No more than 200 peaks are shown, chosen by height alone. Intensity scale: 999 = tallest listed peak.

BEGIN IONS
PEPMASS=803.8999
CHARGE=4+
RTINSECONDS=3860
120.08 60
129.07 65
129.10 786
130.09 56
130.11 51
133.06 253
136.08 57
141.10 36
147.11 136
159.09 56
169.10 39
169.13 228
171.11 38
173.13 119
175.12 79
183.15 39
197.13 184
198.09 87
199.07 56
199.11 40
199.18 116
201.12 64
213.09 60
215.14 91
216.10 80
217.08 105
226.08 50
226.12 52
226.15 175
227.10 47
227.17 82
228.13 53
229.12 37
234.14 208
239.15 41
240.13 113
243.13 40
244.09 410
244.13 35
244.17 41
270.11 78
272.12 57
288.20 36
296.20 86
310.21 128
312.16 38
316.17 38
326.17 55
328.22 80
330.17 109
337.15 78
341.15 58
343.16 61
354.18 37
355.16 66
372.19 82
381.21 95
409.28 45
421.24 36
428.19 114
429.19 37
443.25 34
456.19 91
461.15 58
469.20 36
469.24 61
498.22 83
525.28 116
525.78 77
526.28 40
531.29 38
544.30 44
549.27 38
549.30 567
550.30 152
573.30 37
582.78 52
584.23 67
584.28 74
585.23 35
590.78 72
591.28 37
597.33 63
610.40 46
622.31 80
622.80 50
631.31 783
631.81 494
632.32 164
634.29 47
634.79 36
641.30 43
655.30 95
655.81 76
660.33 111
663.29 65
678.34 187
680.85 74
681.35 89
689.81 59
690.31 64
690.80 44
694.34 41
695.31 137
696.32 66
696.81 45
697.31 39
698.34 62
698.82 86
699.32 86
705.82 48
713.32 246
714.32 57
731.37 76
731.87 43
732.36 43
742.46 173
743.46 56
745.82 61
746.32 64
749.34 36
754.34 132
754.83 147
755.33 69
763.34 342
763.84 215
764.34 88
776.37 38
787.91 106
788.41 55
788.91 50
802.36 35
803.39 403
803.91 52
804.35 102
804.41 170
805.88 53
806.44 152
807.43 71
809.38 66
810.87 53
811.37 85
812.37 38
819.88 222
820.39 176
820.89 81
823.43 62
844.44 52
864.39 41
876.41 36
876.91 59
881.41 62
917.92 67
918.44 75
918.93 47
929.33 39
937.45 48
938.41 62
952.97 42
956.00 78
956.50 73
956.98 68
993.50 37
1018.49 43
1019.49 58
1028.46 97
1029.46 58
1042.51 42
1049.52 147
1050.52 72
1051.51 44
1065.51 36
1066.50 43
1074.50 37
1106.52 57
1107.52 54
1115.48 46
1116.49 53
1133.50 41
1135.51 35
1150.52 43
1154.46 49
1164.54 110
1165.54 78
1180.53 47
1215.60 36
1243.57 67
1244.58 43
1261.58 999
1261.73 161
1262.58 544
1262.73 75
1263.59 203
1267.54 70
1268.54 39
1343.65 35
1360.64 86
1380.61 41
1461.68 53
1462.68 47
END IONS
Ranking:
1. N(deam)QKPKPENQDESELLTVPDGWKEPAFSK | moderate, 75%
2. NQ(deam)KPKPENQDESELLTVPDGWKEPAFSK | very low, 20%
From protein: KRR1 small subunit processome component homolog (KRR1, Q13601)
Residues: 20-47
Precursor neutral mass: 3211.570 Da
Explained peaks (top candidate): 120.08 immonium F; 129.10 y1-18; 130.09 y1-17; 130.11 y1-18 13C; 141.10 int PA-28; 147.11 y1; 159.09 immonium W; 169.10 int PA; 169.13 int VP-28; 173.13 int TV-28; 197.13 int VP; 199.07 int ES-18; 199.11 int PE-28; 199.18 int LL-28; 201.12 int TV; 213.09 int PD; 215.14 int LT; 216.10 a2; 217.08 int ES; 226.08 b2-18; 226.12 b4-18^2; 226.15 int KP; 227.10 int PE; 227.17 int LL; 234.14 y2; 243.13 int EL; 244.09 b2; 270.11 int PDG; 310.21 int LLT-18; 312.16 int VPD; 316.17 int PAF; 328.22 int LLT; 330.17 int SEL; 341.15 int PEN; 354.18 b3-18; 355.16 b3-17; 372.19 b3; 381.21 y3; 443.25 int SELL; 456.19 int PDGW; 461.15 int DESE; 469.20 int PENQ; 469.24 b4; 525.28 y9^2; 525.78 y9^2 13C; 531.29 y5-18; 549.30 y5; 550.30 y5 13C; 584.28 int PDGWK; 590.78 b10^2; 591.28 b10^2 13C; 597.33 b5; 622.31 y11-18^2; 622.80 y11-18^2 13C; 631.31 y11^2; 631.81 y11^2 13C; 632.32 y11^2 13C2; 655.30 b11^2; 655.81 b11^2 13C; 660.33 y6-18; 678.34 y6; 680.85 y12^2; 681.35 y12^2 13C; 689.81 b12-18^2; 690.31 b12-18^2 13C; 698.82 b12^2; 699.32 b12^2 13C; 713.32 int PDGWKE; 731.37 y13^2; 731.87 y13^2 13C; 754.34 b13-18^2; 754.83 b13-17^2; 755.33 b13-17^2 13C; 763.34 b13^2; 763.84 b13^2 13C; 764.34 b13^2 13C2; 787.91 y14^2; 788.41 y14^2 13C; 788.91 y14^2 13C2; 806.44 y7; 811.37 b14-17^2; 819.88 b14^2; 820.39 b14^2 13C; 820.89 b14^2 13C2; 823.43 b7; 918.44 b16-17^2; 1343.65 y12-17

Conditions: This sample is of Homo sapiens origin. Recorded for this sample: clinical group: histologically normal; time: adult; material: CD8+ T cells; extract: basic reversed-phase peptide fractionation; method: basic reversed-phase fractionation, LTQ Orbitrap Elite; fraction: 10. The protein sample was treated with trypsin for digestion. Precursor fragmentation: HCD.